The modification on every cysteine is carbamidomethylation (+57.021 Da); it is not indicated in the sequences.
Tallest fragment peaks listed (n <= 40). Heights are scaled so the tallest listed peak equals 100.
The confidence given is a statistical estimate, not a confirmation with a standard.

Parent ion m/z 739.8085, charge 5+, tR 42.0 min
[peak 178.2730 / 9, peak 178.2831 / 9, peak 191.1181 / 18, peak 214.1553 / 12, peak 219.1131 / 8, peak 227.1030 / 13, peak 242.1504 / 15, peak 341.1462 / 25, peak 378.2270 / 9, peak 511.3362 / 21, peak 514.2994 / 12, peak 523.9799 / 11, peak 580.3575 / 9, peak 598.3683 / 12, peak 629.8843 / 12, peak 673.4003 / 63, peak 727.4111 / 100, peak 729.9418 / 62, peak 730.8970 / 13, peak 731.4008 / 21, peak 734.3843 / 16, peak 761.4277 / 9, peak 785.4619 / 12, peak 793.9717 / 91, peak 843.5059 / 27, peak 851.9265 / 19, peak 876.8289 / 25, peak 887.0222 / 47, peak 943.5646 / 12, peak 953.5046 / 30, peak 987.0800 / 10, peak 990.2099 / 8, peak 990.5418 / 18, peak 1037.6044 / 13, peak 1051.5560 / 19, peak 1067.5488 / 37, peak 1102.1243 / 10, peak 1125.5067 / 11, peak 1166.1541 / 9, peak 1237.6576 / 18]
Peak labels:
  727.4111 b6
  793.9717 y14^2+
  673.4003 y12^2+
  729.9418 y13^2+
  887.0222 y16^2+
  1067.5488 b9
  953.5046 b8
  843.5059 y15^2+
  341.1462 int(PEN)
  876.8289 y24^3+
  511.3362 b4
  990.5418 y27^3+ iso1
  242.1504 int(LQ)
  227.1030 int(EP)
  1037.6044 y19^2+
  598.3683 b5
  214.1553 int(LQ-CO)
  943.5646 y17^2+
  785.4619 y14-NH3^2+
  629.8843 y11^2+
  987.0800 y18^2+
  1102.1243 y20^2+
  1166.1541 y21^2+
  580.3575 b5-H2O
  990.2099 y27^3+
Potential peptides:
1) RLLQSEPENPSLQETSLSVQLSNLGTVRTLRTK | 99%
Molecular formula: C157H272N48O54 | Monoisotopic mass: 3694.0014 Da | Error: +1.3 ppm | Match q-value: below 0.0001 | Neutral mass: 3694.006 Da | Order taken from the database: R1-Q4, P7-E8, P10-L12, N23-K33

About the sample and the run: Species in the dataset: Homo sapiens and Mus musculus. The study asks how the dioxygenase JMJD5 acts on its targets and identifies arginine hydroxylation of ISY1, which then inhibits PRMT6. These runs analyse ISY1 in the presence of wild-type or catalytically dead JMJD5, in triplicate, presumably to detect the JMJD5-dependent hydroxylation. Experimental condition: genotype: JMJD5 wild type. Enzymatic digestion was performed using trypsin. Mass spectrometer: Orbitrap Fusion Lumos. Fragmentation method: HCD.